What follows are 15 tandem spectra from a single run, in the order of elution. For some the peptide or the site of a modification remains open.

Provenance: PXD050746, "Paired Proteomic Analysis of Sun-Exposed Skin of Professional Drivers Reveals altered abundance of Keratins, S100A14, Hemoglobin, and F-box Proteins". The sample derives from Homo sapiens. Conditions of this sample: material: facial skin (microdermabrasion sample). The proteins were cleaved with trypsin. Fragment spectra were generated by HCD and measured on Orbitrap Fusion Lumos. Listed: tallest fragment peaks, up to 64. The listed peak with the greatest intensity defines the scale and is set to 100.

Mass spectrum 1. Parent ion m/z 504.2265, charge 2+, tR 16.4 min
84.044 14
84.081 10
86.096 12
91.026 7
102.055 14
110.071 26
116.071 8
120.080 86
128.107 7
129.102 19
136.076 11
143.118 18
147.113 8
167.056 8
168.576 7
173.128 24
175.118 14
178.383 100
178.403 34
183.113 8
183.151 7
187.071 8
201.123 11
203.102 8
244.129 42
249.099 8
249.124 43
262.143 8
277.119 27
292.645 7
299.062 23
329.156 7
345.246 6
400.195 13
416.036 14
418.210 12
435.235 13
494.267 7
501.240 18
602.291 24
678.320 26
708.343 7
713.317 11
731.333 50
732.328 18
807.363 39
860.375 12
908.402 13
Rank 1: FEETTAD[-18.0106]GR (good)
Calculated monoisotopic mass: 1006.4356 Da
Explained peaks:
84.044,immonium E-H2O
102.055,immonium E
120.080,immonium F
175.118,y1
249.124,a2
277.119,b2
292.645,y6-H2O^2
329.156,y3
400.195,y4
501.240,y5
602.291,y6
713.317,y7-H2O
731.333,y7
860.375,y8

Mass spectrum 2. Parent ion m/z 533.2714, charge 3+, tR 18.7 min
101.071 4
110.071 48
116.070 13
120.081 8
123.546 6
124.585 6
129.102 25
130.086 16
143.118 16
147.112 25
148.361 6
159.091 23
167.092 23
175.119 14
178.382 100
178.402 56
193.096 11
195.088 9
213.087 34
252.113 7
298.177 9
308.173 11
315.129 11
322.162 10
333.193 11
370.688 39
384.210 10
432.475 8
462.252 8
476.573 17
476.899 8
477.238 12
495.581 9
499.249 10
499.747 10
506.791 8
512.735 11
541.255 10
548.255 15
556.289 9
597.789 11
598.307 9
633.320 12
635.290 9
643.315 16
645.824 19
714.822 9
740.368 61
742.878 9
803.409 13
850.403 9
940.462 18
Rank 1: LGHGVH[+57.0215]HGVNEAWK (speculative); else LGHGVHH[+57.0215]GVNEAWK (speculative)
The peaks do not settle the modification site.
Explained peaks for the leading candidate:
110.071,immonium H
129.102,y1-H2O
130.086,y1-NH3
143.118,a2
147.112,y1
159.091,immonium W
308.173,b3
315.129,int NEA
333.193,y2
476.573,y12^3
495.581,y13^3
597.789,b11^2
633.320,b12^2
645.824,y11^2
803.409,y7
940.462,y8

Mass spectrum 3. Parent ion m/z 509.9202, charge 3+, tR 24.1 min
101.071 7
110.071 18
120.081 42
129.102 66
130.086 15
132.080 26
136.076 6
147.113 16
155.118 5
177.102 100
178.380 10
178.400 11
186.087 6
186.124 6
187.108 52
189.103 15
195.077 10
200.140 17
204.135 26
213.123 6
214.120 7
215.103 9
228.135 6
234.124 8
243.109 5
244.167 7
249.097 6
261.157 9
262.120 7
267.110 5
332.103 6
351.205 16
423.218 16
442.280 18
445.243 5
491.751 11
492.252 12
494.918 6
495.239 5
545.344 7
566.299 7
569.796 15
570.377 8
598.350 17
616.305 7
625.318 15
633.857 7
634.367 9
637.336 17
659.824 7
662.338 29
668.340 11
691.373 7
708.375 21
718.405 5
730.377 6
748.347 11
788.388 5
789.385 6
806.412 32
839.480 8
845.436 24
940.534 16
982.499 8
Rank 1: [+57.0215]-FGQGVHHAASQFGK (good)
Calculated monoisotopic mass: 1526.7379 Da
Explained peaks:
101.071,immonium Q
110.071,immonium H
120.081,immonium F
129.102,y1-H2O
130.086,y1-NH3
147.113,y1
177.102,a1
186.087,int GQ
186.124,y2-H2O
187.108,y2-NH3
204.135,y2
234.124,a2
243.109,int GQG
262.120,b2
351.205,y3
423.218,y8^2
491.751,y9^2
492.252,y9^2 isotope
566.299,y5
569.796,y11^2
625.318,y12-NH3^2
637.336,y6
662.338,y13^2
708.375,y7
845.436,y8
982.499,y9

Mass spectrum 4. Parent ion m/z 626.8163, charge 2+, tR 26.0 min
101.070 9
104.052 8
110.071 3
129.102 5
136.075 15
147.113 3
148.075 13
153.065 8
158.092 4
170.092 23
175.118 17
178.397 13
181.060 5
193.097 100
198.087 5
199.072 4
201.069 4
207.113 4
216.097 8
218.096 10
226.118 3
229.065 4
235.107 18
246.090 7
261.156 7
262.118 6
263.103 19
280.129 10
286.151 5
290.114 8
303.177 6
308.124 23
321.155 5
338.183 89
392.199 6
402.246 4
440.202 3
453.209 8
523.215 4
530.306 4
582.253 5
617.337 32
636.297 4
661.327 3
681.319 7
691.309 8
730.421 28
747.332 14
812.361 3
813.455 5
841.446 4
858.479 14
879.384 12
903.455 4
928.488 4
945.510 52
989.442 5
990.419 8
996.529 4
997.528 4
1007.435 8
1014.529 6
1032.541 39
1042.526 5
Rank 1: [+57.0215]-YSSQLSQVQR (fair)
Explained peaks:
101.070,immonium Q
136.075,immonium Y
158.092,y1-NH3
175.118,y1
193.097,a1
198.087,int SQ-H2O
216.097,int SQ
280.129,a2
286.151,y2-NH3
290.114,b2-H2O
303.177,y2
308.124,b2
402.246,y3
523.215,b4
530.306,y4
617.337,y5
636.297,b5
730.421,y6
841.446,y7-NH3
858.479,y7
928.488,y8-NH3
945.510,y8
1014.529,y9-H2O
1032.541,y9

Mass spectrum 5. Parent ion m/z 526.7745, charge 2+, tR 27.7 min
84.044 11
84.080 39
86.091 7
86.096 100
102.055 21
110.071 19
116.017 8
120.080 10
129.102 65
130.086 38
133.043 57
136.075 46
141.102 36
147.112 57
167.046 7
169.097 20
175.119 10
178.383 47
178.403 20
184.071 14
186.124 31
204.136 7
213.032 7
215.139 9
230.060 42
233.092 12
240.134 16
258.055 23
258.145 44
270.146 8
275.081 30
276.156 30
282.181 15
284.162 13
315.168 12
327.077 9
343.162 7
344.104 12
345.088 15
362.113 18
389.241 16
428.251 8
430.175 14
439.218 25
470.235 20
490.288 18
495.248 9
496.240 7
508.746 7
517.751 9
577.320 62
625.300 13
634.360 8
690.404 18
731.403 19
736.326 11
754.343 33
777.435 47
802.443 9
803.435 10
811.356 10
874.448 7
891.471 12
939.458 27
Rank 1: IK[+57.0215]EWYEK (fair); else [+57.0215]-IKEWYEK (speculative)
The peaks do not settle the modification site.
Explained peaks for the leading candidate:
84.044,immonium E-H2O
84.080,immonium K-NH3
86.096,immonium L/I
102.055,immonium E
129.102,y1-H2O
130.086,y1-NH3
136.075,immonium Y
147.112,y1
258.145,y2-H2O
276.156,y2
282.181,b2-NH3
428.251,b3
439.218,y3
470.235,y6^2
625.300,y4
736.326,y5-H2O
754.343,y5
939.458,y6

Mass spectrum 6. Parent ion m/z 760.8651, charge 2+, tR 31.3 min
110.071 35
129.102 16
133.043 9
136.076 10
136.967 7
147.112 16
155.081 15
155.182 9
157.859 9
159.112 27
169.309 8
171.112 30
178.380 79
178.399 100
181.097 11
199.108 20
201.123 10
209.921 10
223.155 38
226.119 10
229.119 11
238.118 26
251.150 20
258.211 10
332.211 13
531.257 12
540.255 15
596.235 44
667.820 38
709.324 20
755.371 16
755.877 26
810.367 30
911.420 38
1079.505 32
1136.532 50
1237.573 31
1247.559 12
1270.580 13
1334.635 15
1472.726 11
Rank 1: SVPTGPATTIC[+57.0215]SSDK (firm)
Calculated monoisotopic mass: 1519.7188 Da; Termini: one end was not made by the enzyme
Explained peaks:
129.102,y1-H2O
133.043,immonium C(cam)
147.112,y1
159.112,a2
226.119,int GPA
531.257,y10-H2O^2
540.255,y10^2
596.235,y5
667.820,y13^2
709.324,y6
810.367,y7
911.420,y8
1079.505,y10
1136.532,y11
1237.573,y12
1334.635,y13

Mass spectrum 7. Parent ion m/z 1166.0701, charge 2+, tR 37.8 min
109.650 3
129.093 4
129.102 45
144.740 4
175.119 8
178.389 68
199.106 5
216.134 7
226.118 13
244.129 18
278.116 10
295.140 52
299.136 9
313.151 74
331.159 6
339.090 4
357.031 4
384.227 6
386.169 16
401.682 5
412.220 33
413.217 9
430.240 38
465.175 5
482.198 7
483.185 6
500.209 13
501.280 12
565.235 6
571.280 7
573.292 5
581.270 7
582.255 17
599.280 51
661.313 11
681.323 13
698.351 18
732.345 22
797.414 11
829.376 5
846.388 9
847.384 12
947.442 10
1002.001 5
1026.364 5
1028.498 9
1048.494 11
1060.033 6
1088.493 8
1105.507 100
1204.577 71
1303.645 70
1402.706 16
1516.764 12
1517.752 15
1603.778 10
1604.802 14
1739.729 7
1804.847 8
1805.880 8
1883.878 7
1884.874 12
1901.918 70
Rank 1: [+57.0215]-VSSVPSNSNVVVGTTNAC[+57.0215]APSAR (fair)
Explained peaks:
129.102,a1
175.119,y1
216.134,a2
226.118,b2-H2O
244.129,b2
299.136,int PSN
313.151,b3-H2O
331.159,b3
386.169,int PSNS
412.220,b4-H2O
413.217,y4-NH3
430.240,y4
500.209,int PSNSN
501.280,y5
599.280,int PSNSNV
661.313,y6
732.345,y7
829.376,y8-NH3
846.388,y8
947.442,y9
1028.498,b10
1048.494,y10
1088.493,y11-NH3
1105.507,y11
1204.577,y12
1303.645,y13
1402.706,y14
1516.764,y15
1603.778,y16
1804.847,y18
1883.878,b19-H2O
1884.874,b19-NH3
1901.918,b19

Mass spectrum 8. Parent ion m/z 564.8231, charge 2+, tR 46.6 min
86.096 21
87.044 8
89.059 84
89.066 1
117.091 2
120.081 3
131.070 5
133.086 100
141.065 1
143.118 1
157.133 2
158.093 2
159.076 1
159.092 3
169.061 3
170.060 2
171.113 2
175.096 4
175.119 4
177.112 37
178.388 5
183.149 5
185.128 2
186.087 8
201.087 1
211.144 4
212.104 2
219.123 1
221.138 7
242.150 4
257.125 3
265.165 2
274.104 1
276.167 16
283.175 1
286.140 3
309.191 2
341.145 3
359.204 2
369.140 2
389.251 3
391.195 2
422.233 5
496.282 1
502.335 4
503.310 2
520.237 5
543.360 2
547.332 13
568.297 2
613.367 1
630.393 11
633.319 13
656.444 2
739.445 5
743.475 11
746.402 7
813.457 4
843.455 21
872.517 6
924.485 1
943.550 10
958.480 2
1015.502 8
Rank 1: ANAQ[+0.9840]IQILTR (firm)
Calculated monoisotopic mass: 1127.6299 Da
Explained peaks:
86.096,immonium L/I
158.093,a2
169.061,b2-NH3
175.119,y1
186.087,b2
257.125,b3
276.167,y2
369.140,b4-NH3
389.251,y3
502.335,y4
613.367,y5-NH3
630.393,y5
743.475,y6
872.517,y7
943.550,y8

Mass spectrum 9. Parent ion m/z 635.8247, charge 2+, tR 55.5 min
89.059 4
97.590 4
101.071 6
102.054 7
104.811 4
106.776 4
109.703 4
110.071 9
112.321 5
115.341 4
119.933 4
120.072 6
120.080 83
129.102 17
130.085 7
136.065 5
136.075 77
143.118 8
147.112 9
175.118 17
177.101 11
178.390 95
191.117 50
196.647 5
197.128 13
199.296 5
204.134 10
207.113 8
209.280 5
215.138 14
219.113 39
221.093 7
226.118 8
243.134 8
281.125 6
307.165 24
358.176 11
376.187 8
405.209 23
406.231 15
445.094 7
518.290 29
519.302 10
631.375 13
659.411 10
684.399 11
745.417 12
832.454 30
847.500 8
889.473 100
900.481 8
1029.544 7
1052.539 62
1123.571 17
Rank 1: FAYGSNLLTER (firm)
Calculated monoisotopic mass: 1269.6354 Da; Termini: one end was not made by the enzyme
Explained peaks:
102.054,immonium E
120.080,immonium F
136.075,immonium Y
175.118,y1
191.117,a2
197.128,int LT-H2O
215.138,int LT
219.113,b2
221.093,int YG
405.209,y3
518.290,y4
631.375,y5
745.417,y6
832.454,y7
889.473,y8
1052.539,y9
1123.571,y10

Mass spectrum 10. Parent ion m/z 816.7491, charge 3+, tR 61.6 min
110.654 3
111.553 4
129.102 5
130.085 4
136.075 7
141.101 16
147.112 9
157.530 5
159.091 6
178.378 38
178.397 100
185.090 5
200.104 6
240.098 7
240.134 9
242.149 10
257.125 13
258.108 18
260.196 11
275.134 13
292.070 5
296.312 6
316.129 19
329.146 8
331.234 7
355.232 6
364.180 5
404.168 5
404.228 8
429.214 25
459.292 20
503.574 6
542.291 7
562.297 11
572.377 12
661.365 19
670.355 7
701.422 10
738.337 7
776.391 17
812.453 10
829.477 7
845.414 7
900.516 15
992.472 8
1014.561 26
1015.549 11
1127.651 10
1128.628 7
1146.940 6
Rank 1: [+57.0215]-KAFSAVDTDGNGTINAQELGAALK (fair)
Explained peaks:
129.102,y1-H2O
130.085,y1-NH3
147.112,y1
200.104,int GAA
240.134,b2-NH3
242.149,int LGA
260.196,y2
329.146,int AQE
331.234,y3
404.228,b3
459.292,y5
562.297,b5
572.377,y6
661.365,b6
701.422,y7
776.391,b7
812.453,y8-NH3
829.477,y8
900.516,y9
992.472,b9
1014.561,y10
1127.651,y11

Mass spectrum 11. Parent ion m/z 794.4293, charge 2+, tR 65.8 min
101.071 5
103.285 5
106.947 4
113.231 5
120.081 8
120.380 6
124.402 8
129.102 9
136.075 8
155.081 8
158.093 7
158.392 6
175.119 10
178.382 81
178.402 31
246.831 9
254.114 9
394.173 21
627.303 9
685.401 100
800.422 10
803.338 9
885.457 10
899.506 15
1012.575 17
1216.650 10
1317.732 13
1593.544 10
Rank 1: QAATGFIVDPVSNLR (firm)
Calculated monoisotopic mass: 1586.8417 Da; Termini: one end was not made by the enzyme
Explained peaks:
101.071,a1
120.081,immonium F
158.093,y1-NH3
175.119,y1
254.114,b3-NH3
685.401,y6
800.422,y7
885.457,b9-H2O
899.506,y8
1012.575,y9
1216.650,y11
1317.732,y12

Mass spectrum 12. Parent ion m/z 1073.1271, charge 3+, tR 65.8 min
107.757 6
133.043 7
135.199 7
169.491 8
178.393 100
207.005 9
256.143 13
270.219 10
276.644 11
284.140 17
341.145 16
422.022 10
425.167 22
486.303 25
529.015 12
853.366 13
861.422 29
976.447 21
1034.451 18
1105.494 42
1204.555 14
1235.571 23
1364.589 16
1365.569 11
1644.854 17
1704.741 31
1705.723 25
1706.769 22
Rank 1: SGGC[+57.0215]PPDDGPC[+57.0215]LLSVPDQC[+57.0215]VEDSQC[+57.0215]PLTR selected as M+1 (tentative); else SGGC[+57.0215]PPDDGPC[+57.0215]LLSVPDQ[+0.9840]C[+57.0215]VEDSQC[+57.0215]PLTR (tentative)
Deamidation and a 13C precursor both add about 1 Da.
Explained peaks for the leading candidate:
133.043,immonium C(cam)
341.145,int PDQ
425.167,int PPDD
486.303,y4
861.422,y7
976.447,y8
1105.494,y9
1204.555,y10
1364.589,y11
1704.741,y14

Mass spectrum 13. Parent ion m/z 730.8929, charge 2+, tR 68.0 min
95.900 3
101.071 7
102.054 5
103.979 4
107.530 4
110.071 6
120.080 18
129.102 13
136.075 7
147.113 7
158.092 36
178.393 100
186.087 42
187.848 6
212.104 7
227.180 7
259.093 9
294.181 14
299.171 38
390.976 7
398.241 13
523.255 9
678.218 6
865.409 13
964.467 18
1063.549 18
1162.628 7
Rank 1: [+57.0215]-GALVVVNDLGGDFK (fair)
Explained peaks:
120.080,immonium F
129.102,y1-H2O
147.113,y1
158.092,a2
186.087,b2
294.181,y2
299.171,b3
398.241,b4
523.255,y5
865.409,y8
964.467,y9
1063.549,y10
1162.628,y11

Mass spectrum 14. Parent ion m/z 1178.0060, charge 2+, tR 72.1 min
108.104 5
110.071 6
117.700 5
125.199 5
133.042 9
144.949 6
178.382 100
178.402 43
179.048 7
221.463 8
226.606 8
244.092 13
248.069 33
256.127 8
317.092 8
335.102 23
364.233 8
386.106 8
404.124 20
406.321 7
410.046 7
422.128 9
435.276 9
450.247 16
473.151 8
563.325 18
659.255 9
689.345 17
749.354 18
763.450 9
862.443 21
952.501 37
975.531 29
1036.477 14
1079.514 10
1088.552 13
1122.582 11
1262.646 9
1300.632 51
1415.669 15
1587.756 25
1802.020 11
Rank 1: SC[+57.0215]SSSC[+57.0215]VATDPDSIGAAHLIFC[+57.0215] (good)
Calculated monoisotopic mass: 2353.9977 Da; Termini: one end was not made by the enzyme
Explained peaks:
110.071,immonium H
133.042,immonium C(cam)
179.048,y1
248.069,b2
317.092,b3-H2O
335.102,b3
364.233,int HLI
404.124,b4-H2O
422.128,b4
689.345,y5
1088.552,y10
1300.632,y12
1415.669,y13
1587.756,y15

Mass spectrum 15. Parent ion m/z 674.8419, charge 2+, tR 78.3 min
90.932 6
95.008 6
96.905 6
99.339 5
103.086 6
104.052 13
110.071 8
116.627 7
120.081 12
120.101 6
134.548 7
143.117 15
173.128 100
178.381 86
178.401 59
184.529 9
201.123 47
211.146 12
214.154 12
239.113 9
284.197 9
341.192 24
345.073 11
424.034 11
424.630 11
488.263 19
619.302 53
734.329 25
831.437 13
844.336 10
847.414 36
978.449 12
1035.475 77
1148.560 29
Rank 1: SIIGMIDMFH[+57.0215]K (fair)
Explained peaks:
104.052,immonium M
110.071,immonium H
120.081,immonium F
173.128,a2
201.123,b2
284.197,int IIG
341.192,y2
488.263,y3
619.302,y4
734.329,y5
847.414,y6
978.449,y7
1035.475,y8
1148.560,y9